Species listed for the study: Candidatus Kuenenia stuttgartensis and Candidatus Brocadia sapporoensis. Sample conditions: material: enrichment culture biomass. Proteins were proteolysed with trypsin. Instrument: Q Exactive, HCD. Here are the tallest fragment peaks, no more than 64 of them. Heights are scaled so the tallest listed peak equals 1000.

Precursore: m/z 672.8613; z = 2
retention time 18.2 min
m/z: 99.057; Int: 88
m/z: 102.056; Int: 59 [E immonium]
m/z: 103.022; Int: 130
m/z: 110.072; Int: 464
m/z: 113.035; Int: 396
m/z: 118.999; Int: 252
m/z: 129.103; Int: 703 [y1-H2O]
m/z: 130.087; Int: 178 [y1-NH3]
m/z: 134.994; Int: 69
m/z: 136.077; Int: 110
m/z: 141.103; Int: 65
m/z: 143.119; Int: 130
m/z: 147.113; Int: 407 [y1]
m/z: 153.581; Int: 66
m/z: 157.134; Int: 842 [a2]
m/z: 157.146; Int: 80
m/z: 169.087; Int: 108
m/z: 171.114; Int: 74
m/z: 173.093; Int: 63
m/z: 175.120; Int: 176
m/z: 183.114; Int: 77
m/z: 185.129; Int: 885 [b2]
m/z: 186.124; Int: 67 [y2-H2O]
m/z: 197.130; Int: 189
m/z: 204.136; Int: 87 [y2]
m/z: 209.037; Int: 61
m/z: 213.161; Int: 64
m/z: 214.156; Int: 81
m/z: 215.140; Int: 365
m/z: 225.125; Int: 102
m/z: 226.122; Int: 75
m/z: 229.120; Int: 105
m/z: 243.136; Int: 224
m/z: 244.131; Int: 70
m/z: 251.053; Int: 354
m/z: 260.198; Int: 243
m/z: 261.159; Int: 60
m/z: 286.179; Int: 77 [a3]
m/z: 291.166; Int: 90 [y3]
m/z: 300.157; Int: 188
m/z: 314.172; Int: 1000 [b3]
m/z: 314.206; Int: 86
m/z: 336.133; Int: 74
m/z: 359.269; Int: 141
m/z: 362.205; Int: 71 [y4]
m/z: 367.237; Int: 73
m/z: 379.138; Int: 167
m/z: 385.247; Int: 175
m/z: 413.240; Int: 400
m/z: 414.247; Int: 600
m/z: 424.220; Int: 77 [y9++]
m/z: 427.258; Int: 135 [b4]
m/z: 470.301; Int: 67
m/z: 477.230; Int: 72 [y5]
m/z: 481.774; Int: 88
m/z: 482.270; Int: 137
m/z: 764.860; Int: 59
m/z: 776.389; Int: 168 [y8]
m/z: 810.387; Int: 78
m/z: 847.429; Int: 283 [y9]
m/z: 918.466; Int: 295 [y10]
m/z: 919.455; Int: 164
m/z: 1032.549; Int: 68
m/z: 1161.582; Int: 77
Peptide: AIELAAGNKDASGK
Match confidence: 99%
Mods: none
Theoretical neutral mass: 1343.7045 Da
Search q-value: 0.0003
Order not fixed by the main ion series: A1-I2, G7-K9